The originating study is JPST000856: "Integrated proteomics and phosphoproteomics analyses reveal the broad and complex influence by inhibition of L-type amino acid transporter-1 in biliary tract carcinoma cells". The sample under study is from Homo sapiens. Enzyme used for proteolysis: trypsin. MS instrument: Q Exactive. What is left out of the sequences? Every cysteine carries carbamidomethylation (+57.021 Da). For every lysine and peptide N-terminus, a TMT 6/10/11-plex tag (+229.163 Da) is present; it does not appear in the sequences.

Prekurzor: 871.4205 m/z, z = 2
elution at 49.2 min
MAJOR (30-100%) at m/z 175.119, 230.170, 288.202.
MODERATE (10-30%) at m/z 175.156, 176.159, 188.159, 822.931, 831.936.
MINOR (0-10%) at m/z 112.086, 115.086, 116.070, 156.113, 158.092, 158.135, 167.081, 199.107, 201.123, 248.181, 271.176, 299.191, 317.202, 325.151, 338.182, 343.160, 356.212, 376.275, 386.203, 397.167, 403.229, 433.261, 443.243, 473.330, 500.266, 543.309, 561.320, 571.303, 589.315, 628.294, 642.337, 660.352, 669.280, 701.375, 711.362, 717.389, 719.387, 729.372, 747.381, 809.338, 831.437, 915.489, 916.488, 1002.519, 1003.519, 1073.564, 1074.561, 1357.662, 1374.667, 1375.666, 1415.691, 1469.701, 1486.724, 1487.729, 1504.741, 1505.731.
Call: S(ph)GSGAASPTGSAVDIR [0.75]; alternatively SGS(ph)GAASPTGSAVDIR [0.20]
Protein match: Neuroblast differentiation-associated protein AHNAK (AHNAK, Q09666); Protein positions: 210-225; Taxon: Homo sapiens
Annotated peaks (top candidate): immonium R-NH3 112.09, y1-NH3 158.09, y1 175.12, internal PT 199.11, cleaved tag 230.17, y2-NH3 271.18, y2 288.20, internal SPTG 343.16, b2-H3PO4 356.21, y3-NH3 386.20, b1 397.17, y3 403.23, b3-H3PO4 443.24, b4-H3PO4 500.27, b5-H3PO4 571.30, b6-H3PO4 642.34, b5 669.28, y7 717.39, b7-H3PO4 729.37, b7-H2O 809.34, y9 915.49, y10 1002.52, y10 isotope 1003.52, y11 1073.56, y11 isotope 1074.56